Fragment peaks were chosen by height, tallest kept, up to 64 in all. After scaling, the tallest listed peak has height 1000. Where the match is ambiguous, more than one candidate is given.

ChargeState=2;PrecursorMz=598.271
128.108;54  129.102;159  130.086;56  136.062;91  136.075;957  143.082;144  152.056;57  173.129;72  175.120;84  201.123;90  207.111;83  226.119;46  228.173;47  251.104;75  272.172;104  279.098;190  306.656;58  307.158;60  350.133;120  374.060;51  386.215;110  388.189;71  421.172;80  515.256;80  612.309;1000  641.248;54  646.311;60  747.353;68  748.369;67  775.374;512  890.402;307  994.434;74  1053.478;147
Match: AAYDYPENPR (prob. 0.99)
PTMs: none | Molecular formula: C53H74N14O18 | Protein: Phosphoribosylamine--glycine ligase (purD, Q1LQA6) | Location: 335-344 | Precursor neutral mass: 1194.527 Da | Peptide ends: one end was not made by the enzyme
Assignments: Y immonium 136.08 | b2 143.08 | y1 175.12 | YD-CO internal 251.10 | y2 272.17 | YD internal 279.10 | y5^2 306.66 | AYD internal 350.13 | y3 386.22 | y6^2 388.19 | b4 421.17 | y4 515.26 | y5 612.31 | y6 775.37 | y7 890.40

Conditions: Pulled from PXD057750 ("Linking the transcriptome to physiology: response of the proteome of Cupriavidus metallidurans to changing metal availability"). organism=Cupriavidus metallidurans CH34. Conditions of this sample: medium: Tris-buffered mineral salt medium with sodium gluconate. Digested with trypsin. Measured on Orbitrap Exploris 480 (HCD).